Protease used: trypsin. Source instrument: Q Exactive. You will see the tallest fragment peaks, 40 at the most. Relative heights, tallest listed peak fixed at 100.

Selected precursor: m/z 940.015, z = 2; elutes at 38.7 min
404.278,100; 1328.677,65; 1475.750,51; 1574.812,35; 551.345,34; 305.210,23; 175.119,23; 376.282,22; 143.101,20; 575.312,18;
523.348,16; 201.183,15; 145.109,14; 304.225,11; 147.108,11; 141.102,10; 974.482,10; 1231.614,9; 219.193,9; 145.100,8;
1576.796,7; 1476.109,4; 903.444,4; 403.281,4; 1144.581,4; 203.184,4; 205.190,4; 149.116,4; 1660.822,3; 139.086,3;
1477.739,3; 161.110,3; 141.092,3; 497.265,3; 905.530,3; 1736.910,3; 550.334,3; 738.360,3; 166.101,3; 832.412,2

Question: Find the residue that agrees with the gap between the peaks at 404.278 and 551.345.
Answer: The separation is 147.067, consistent with phenylalanine (F) at residue mass 147.068.

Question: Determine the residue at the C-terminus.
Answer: R, that is, arginine.

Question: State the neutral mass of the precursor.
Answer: 1878.015 Da, found by subtracting 1.00728 from the m/z and multiplying the difference by 2.

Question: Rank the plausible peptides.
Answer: [iTRAQ8plex]-VFPSGLAAQEGTIER
Probability correct: 0.99

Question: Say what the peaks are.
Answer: [(175.119, "y1"), (305.210, "whole tag"), (376.282, "a1"), (404.278, "b1"), (497.265, "int PSGLAA"), (523.348, "a2"), (551.345, "b2"), (575.312, "y5"), (738.360, "y14^2+"), (832.412, "y7"), (903.444, "y8"), (905.530, "b6"), (974.482, "y9"), (1144.581, "y11"), (1231.614, "y12"), (1328.677, "y13"), (1475.750, "y14")]

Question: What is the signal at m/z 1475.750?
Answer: The ion y14 gives the peak at m/z 1475.750; it corresponds to the last 14 residues (FPSGLAAQEGTIER), charge 1+.

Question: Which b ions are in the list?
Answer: b1, b2 and b6.

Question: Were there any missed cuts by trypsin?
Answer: No missed cleavages.